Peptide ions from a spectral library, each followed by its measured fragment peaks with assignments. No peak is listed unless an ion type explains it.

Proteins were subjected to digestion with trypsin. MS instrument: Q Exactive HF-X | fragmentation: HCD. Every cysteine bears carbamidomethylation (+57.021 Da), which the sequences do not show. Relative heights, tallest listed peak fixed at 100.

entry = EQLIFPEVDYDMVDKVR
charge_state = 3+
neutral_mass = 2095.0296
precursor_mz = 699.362
        mz  INTENSITY Annotation
--------------------------------
   102.057         12         a1
   120.083         23 immonium F
   136.078          9 immonium Y
   175.122         13         y1
   199.110         12 internal PE-28
   199.183         15 internal LI-28
   217.137          8 internal FP-28
   227.106         34 internal PE
   227.179         15 internal LI
   233.168         13 internal IF-28
   240.101         40      b2-18
   241.082          6      b2-17
   245.133          8 internal FP
   258.112         38         b2
   261.163          7 internal IF
   326.174         14 internal PEV
   353.187         60      b3-18
   371.197         19         b3
   374.175         10 internal FPE
   402.287         17         y3
   441.205         12 internal PEVD
   466.273         12      b4-18
   473.248          6 internal FPEV
   513.261          6     y8(2+)
   517.315          9         y4
   616.383          6         y5
   620.316         10    y10(2+)
   684.835          7    y11(2+)
   733.364        100    y12(2+)
   747.428         12         y6
   806.899         51    y13(2+)
   862.456         15         y7
  1025.514         44         y8
  1140.551         28         y9
  1239.618         18        y10
  1368.665         10        y11
  1465.718         12        y12
Posterior probability: 99%

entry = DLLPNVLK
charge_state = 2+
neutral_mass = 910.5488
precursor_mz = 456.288
        mz  INTENSITY Annotation
--------------------------------
   129.104          6      y1-18
   130.088          4      y1-17
   147.115          7         y1
   199.183          3 internal LL-28
   201.126        100         a2
   212.106         12 internal PN
   227.178          1 internal LL
   229.121         57         b2
   260.200          5         y2
   285.688          5     y5(2+)
   311.176         26 internal PNV
   325.193          3 internal LPN
   342.229          3     y6(2+)
   359.271          4         y3
   424.263         16 internal LPNV
   473.314          5         y4
   553.345          1      y5-17
   570.369         81         y5
   683.454         31         y6
Posterior probability: 99%

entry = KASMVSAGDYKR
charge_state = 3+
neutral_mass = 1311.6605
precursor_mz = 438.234
        mz  INTENSITY Annotation
--------------------------------
   104.055         61 immonium M
   136.078         17 immonium Y
   175.121         57         y1
   183.117         18      b2-17
   233.646         39     y3(2+)
   291.161         14     y4(2+)
   294.154         18  b6-17(2+)
   303.218         14         y2
   319.672         22     y5(2+)
   355.188         35     y6(2+)
   398.707         28     y7(2+)
   418.216         29         b4
   432.226         89 precursor-18(3+)
   448.245         18     y8(2+)
   466.282         36         y3
   517.292         21         b5
   557.289         15    y10(2+)
   581.315         13         y4
   586.310         16      b6-18
   592.806         16    y11(2+)
   604.325         17         b6
   638.337        100         y5
   709.375         51         y6
   796.405         89         y7
   895.480         17         y8
Posterior probability: 99%

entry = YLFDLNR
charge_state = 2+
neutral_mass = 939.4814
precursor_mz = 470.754
        mz  INTENSITY Annotation
--------------------------------
   120.083         29 immonium F
   136.078        100 immonium Y
   175.122         12         y1
   201.127          5 internal DL-28
   229.122          6 internal DL
   249.163         74         a2
   272.137          5      y2-17
   277.158         14         b2
   289.168          5         y2
   402.251         29         y3
   517.280         21         y4
   647.324          3      y5-17
   664.351         95         y5
   777.434         15         y6
Posterior probability: 99%